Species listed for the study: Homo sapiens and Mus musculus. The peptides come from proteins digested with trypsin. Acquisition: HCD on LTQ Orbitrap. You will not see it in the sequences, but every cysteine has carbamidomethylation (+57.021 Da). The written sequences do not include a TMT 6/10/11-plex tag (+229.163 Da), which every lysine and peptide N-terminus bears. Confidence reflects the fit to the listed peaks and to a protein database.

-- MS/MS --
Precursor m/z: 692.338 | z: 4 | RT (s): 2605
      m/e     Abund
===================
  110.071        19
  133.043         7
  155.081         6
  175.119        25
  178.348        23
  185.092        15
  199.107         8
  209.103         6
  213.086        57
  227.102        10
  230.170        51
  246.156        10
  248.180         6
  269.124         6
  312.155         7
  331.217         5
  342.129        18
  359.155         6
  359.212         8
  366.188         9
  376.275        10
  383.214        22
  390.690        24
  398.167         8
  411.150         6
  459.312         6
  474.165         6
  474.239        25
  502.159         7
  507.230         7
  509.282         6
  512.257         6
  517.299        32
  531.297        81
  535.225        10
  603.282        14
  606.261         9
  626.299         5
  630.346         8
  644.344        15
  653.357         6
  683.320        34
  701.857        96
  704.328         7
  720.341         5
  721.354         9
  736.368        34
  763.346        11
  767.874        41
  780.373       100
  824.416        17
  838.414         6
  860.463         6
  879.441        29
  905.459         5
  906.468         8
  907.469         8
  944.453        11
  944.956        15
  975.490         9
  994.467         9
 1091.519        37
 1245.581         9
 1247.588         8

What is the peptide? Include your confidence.
EDETKPEDCIPDVPGNEHAR - confident

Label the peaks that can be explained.
* 110.071 = Imm-H
* 133.043 = Imm-C(cam)
* 155.081 = int. PG
* 175.119 = y1
* 185.092 = int. PD-CO
* 199.107 = int. PE-CO
* 209.103 = int. HA
* 213.086 = int. PD
* 227.102 = int. PE
* 230.170 = cleaved tag
* 246.156 = y2
* 269.124 = int. PGN
* 312.155 = int. PDV
* 331.217 = a1
* 342.129 = int. PED
* 359.212 = b1
* 366.188 = y3-NH3
* 383.214 = y3
* 390.690 = y7 2+
* 398.167 = int. PGNE
* 459.312 = int. TK
* 474.239 = b2
* 502.159 = int. PEDC
* 512.257 = y4
* 531.297 = b5 2+
* 535.225 = int. PGNEH
* 603.282 = b3
* 606.261 = int. PGNEHA
* 626.299 = y5
* 644.344 = b7 2+
* 683.320 = y6
* 701.857 = b8 2+
* 704.328 = b4
* 763.346 = y7-NH3
* 780.373 = y7
* 838.414 = b10 2+
* 879.441 = y8
* 944.453 = b12 2+
* 944.956 = b12 2+ isotope
* 994.467 = y9
* 1091.519 = y10

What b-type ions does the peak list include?
b1, b2, b3, b4, b5, b7, b8, b10 and b12.

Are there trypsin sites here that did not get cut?
It has none.

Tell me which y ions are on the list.
y1, y2, y3, y4, y5, y6, y7, y8, y9 and y10.

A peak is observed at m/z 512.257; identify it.
At m/z 512.257 the ion is y4, which denotes the last 4 residues (EHAR), charge 1+.